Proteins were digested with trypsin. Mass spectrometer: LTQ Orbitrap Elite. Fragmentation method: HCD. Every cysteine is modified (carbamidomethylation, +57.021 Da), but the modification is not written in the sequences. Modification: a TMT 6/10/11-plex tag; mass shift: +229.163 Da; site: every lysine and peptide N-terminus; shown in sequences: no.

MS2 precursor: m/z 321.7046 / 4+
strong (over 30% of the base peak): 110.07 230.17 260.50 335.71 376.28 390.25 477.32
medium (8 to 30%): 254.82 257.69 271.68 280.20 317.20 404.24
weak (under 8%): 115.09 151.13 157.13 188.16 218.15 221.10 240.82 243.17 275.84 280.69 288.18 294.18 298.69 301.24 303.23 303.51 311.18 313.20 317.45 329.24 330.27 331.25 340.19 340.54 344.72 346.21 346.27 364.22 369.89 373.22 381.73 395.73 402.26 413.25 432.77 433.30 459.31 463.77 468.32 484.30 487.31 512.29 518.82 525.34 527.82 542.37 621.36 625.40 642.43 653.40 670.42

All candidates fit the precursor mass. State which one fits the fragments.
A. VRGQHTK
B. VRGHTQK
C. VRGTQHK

Answer: A (VRGQHTK). Looking at matched b and y ions, we get 10 for A, 6 for B and 6 for C.

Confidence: 99%
Fragment annotation: imm(H) (110.07) | cleaved tag (230.17) | b2++ (243.17) | b3++ (271.68) | y3-H2O++ (298.69) | a1 (301.24) | b6+++ (303.51) | parent-H2O++++ (317.20) | parent-H2O++++ isotope (317.45) | b1 (329.24) | b4++ (335.71) | y1 (376.28) | b5-NH3++ (395.73) | b5++ (404.24) | y2-H2O (459.31) | b2-NH3 (468.32) | y2 (477.32) | b3-NH3 (525.34) | b3 (542.37) | a4 (642.43) | b4-NH3 (653.40) | b4 (670.42)